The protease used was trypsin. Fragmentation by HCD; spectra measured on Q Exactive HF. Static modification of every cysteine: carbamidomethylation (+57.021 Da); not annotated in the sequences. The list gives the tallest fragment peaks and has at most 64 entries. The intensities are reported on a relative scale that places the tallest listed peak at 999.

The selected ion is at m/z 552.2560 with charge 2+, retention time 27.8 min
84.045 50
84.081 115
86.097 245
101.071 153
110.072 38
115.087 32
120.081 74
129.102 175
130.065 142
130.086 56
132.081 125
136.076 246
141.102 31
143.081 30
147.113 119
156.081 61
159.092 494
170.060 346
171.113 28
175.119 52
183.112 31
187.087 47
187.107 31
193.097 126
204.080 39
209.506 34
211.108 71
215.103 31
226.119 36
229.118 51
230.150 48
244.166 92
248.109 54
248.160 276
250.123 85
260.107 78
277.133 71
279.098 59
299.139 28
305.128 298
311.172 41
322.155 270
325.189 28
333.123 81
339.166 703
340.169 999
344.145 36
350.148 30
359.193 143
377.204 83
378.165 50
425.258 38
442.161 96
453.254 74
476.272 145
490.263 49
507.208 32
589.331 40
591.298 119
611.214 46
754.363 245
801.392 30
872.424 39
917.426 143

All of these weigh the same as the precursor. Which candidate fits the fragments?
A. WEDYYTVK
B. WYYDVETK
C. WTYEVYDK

Best fit: B

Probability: 99%
Matched peaks:
84.045: Imm-E-H2O
84.081: Imm-K-NH3
129.102: y_1-H2O+
130.086: y_1-NH3+
136.076: Imm-Y
147.113: y_1+
159.092: Imm-W
230.150: y_2-H2O+
248.160: y_2+
322.155: a_2+
344.145: internal-DVE
350.148: b_2+
359.193: y_3-H2O+
377.204: y_3+
378.165: internal-YDV
442.161: internal-YYD
476.272: y_4+
507.208: internal-YDVE
591.298: y_5+
754.363: y_6+
917.426: y_7+